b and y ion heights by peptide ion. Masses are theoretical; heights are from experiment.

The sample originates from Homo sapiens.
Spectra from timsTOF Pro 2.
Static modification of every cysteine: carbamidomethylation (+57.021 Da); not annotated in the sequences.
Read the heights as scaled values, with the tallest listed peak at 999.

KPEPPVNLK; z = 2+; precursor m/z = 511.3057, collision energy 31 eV
226.155 115 b2+
260.197 170 y2+
355.198 179 b3+
374.240 143 y3+
452.250 201 b4+
570.361 90 y5+
648.372 90 b6+
667.414 999 y6+
762.414 137 b7+
796.456 157 y7+
875.499 97 b8+
893.509 223 y8+

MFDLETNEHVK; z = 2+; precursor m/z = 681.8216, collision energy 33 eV
279.116 313 b2+
383.240 490 y3+
394.143 999 b3+
507.227 255 b4+
512.283 142 y4+
626.326 358 y5+
636.270 583 b5+
727.373 696 y6+
737.317 152 b6+
856.416 901 y7+
969.500 495 y8+
980.403 220 b8+
1084.527 793 y9+
1117.462 152 b9+
1216.530 250 b10+
1231.595 162 y10+

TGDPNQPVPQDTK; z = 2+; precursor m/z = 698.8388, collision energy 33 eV
248.160 265 y2+
274.103 74 b3+
363.187 346 y3+
371.156 198 b4+
485.199 106 b5+
491.246 169 y4+
588.299 999 y5+
613.258 625 b6+
687.367 244 y6+
710.310 222 b7+
784.420 798 y7+
809.379 565 b8+
912.479 81 y8+
1026.521 159 y9+
1034.490 145 b10+
1123.574 184 y10+
1149.517 78 b11+
1250.565 39 b12+

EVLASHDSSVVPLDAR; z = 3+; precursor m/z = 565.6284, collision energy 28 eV
229.118 574 b2+
246.156 395 y2+
286.164 522 y5++
361.183 477 y3+
474.267 350 y4+
571.320 999 y5+
598.307 283 y11++
670.388 82 y6+
677.341 604 y13++
725.365 716 b14++
733.884 559 y14++
752.357 194 b7+
783.418 298 y15++
839.389 343 b8+
856.489 209 y8+
926.421 895 b9+
943.521 343 y9+
1025.490 529 b10+
1058.548 306 y10+
1124.558 306 b11+
1221.611 179 b12+

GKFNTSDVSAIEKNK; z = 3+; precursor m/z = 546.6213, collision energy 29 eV
261.156 454 y2+
316.192 63 y5++
333.192 511 b3+
351.711 528 y6++
375.674 356 b7++
389.251 511 y3+
395.227 425 y7++
425.209 511 b8++
444.761 390 y8++
447.235 482 b4+
468.725 672 b9++
502.275 557 y9++
518.293 362 y4+
545.791 494 y10++
548.283 672 b5+
596.314 586 y11++
631.377 643 y5+
635.315 316 b6+
653.336 293 y12++
702.414 580 y6+
726.870 999 y13++
746.376 224 b14++
750.342 879 b7+
789.446 907 y7+
849.410 459 b8+
888.515 253 y8+
936.442 69 b9+
1003.542 379 y9+
1007.479 373 b10+
1090.574 138 y10+
1249.606 344 b12+
1305.664 63 y12+

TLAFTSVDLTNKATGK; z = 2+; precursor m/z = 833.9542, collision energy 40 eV
286.176 446 b3+
376.219 633 y4+
433.245 165 b4+
504.314 345 y5+
534.292 453 b5+
618.357 367 y6+
719.405 151 y7+
720.393 374 b7+
832.489 431 y8+
835.420 431 b8+
947.516 999 y9+
948.504 251 b9+
1046.584 237 y10+
1049.551 446 b10+
1133.616 712 y11+
1234.664 108 y12+
1362.726 194 b13+
1452.769 359 y14+

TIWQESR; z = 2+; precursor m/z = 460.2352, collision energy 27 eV
262.151 140 y2+
391.194 206 y3+
519.252 244 y4+
529.277 61 b4+
658.320 116 b5+
705.331 999 y5+
818.416 134 y6+

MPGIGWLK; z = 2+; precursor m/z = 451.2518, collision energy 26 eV
260.197 184 y2+
399.206 60 b4+
446.276 118 y3+
456.228 73 b5+
503.298 146 y4+
616.382 86 y5+
642.307 118 b6+
673.403 878 y6+
755.391 136 b7+
770.456 999 y7+

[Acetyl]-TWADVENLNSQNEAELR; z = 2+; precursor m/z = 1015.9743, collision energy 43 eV
401.182 282 b3+
615.277 679 b5+
617.325 337 y5+
744.320 999 b6+
858.363 423 b7+
859.427 657 y7+
1287.629 190 y11+
1414.623 250 b12+
1416.671 489 y12+

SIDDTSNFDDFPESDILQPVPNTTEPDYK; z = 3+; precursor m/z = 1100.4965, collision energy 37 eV
431.177 425 b4+
522.256 465 y4+
532.748 999 y9++
619.257 594 b6+
630.809 297 y11++
694.838 514 y12++
751.380 880 y13++
752.346 237 y6+
853.394 119 y7+
880.368 376 b8+
1022.000 445 y18++
1064.490 99 y9+
1095.534 514 y19++
1163.558 99 y10+
1257.491 119 b11+
1260.611 218 y11+
1284.095 119 y22++
1341.116 237 y23++
1388.669 228 y12+
1501.753 99 y13+

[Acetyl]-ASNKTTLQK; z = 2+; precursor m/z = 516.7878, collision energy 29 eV
275.171 548 y2+
489.303 343 y4+
544.273 391 b5+
590.351 999 y5+
645.320 800 b6+
718.446 777 y6+
758.404 313 b7+
832.489 397 y7+
886.463 933 b8+
919.521 319 y8+

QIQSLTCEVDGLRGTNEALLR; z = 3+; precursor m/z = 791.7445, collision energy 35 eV
242.150 969 b2+
370.208 548 b3+
570.325 421 b5+
600.346 376 y11++
657.860 751 y12++
707.394 368 y13++
715.410 376 y6+
771.915 398 y14++
831.403 270 b7+
851.931 579 y15++
873.479 188 y8+
902.455 999 y16++
958.997 503 y17++
1002.513 714 y18++
1043.515 285 b19++
1066.542 654 y19++
1174.541 75 b10+
1199.686 218 y11+

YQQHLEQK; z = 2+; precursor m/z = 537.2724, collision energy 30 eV
275.171 355 y2+
292.129 341 b2+
404.214 370 y3+
420.188 509 b3+
517.298 744 y4+
557.247 341 b4+
654.357 999 y5+
670.331 389 b5+
782.416 197 y6+
799.373 399 b6+
910.474 207 y7+
927.432 351 b7+